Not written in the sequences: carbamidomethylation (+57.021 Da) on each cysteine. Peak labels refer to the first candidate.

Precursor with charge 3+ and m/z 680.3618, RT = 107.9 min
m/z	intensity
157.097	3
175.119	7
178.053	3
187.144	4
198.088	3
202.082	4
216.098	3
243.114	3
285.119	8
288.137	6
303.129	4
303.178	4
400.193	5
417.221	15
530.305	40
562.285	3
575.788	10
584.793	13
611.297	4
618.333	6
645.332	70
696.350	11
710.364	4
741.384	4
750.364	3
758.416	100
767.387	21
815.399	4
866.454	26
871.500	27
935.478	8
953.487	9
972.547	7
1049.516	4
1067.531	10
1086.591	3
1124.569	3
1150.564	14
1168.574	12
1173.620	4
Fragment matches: 758.416 = y6; 645.332 = y5; 530.305 = y4; 871.500 = y7; 866.454 = b9; 767.387 = b8; 417.221 = y3; 1150.564 = b12-H2O; 584.793 = b12²⁺; 1168.574 = b12; 696.350 = b7; 575.788 = b12-H2O²⁺; 1067.531 = b11; 953.487 = b10; 285.119 = int. SNT-H2O; 935.478 = b10-H2O; 175.119 = y1; 972.547 = y8; 288.137 = b3; 400.193 = y3-NH3; 741.384 = y6-NH3; 303.178 = y2; 1049.516 = b11-H2O; 303.129 = int. SNT; 1173.620 = y10; 202.082 = int. SN; 198.088 = int. NT-H2O; 216.098 = int. NT; 157.097 = b2; 1086.591 = y9
Best match: GVMLSHAAVSNTLLDINQR
Certainty: 0.99
Mods: none
Molecular formula: C86H147N27O28S
Calculated monoisotopic mass: 2038.0630 Da
Precursor mass error: +0.3 ppm
Matched intensity: 92%
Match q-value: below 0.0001
From protein: Pyochelin synthetase PchF (pchF, Q9HWG4)
Observed mass: 2038.064 Da
Residues whose order the peaks leave open: G1-V2, L4-A7

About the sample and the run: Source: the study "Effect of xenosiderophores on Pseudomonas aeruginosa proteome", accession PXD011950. The specimen is from Pseudomonas aeruginosa PAO1. Digestion protease: trypsin. Analysis was carried out on Q Exactive.